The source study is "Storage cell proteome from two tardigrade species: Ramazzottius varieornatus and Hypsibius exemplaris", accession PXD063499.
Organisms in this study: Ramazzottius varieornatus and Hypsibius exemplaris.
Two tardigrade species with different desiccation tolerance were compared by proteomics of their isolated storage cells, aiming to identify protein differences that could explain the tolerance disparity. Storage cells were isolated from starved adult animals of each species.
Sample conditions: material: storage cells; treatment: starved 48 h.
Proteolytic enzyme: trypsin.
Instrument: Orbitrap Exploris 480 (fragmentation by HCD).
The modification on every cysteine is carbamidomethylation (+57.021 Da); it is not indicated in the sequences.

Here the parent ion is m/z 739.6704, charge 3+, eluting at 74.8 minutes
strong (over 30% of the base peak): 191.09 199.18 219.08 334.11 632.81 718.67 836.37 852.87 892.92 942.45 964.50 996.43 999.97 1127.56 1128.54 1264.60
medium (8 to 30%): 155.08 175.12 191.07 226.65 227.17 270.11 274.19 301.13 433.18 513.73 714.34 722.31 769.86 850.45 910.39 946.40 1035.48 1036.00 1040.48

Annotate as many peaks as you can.
* 155.08 = b2-CH4SO
* 175.12 = y1
* 191.09 = a2
* 219.08 = b2
* 270.11 = b3-CH4SO
* 274.19 = y2
* 301.13 = internal YH
* 334.11 = b3
* 433.18 = b4
* 632.81 = y10^2
* 714.34 = y11^2
* 769.86 = y12-H2O^2
* 836.37 = y13^2
* 850.45 = y7
* 892.92 = y14^2
* 942.45 = y15^2
* 964.50 = y8
* 999.97 = y16^2
* 1035.48 = y17^2
* 1127.56 = y9
* 1264.60 = y10

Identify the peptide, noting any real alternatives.
- M[Oxidation]ADVIDEYHYNNGEYIVR (confidence 99%)

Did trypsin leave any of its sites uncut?
There are none.

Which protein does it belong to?
cGMP-dependent protein kinase (RvY_11299, A0A1D1VFP6, Ramazzottius varieornatus), residues 315 to 332.